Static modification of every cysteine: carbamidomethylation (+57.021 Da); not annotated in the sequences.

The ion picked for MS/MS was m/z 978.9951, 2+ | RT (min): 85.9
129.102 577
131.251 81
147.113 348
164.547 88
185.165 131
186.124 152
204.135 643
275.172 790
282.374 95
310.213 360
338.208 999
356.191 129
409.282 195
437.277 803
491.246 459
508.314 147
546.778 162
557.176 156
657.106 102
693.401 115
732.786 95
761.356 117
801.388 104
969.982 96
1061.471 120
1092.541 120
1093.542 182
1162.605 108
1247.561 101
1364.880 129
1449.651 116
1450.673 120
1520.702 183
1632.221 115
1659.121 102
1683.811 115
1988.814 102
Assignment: (pyro)-QLIVANAGDSRCVVSEAGK (very strong, 99%)
Chemical formula: C81H137N25O29S
Calculated monoisotopic mass: 1955.9735 Da
Protein's organism: Mus musculus
Observed mass: 1955.976 Da
Residues the ladder does not order: Q1-I3, N6-A7, G8-D9, S10-V14, S15-E16
Fragment assignments:
  129.102 y1-H2O+
  147.113 y1+
  186.124 y2-H2O+
  204.135 y2+
  275.172 y3+
  310.213 a3+
  338.208 b3+
  356.191 internal VANA
  409.282 a4+
  437.277 b4+
  491.246 y5+
  508.314 b5+
  546.778 y10++
  693.401 b7+
  801.388 y16-H2O++
  969.982 precursor-H2O++
  1092.541 y10+
  1247.561 y12-NH3+
  1520.702 y15+

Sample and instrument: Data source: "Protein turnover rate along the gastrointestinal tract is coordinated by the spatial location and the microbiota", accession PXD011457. Taxonomy: Mus musculus. Conditions of this sample: fraction: SAX fraction pH 11. Digestion: trypsin. Peptide fragmentation: HCD.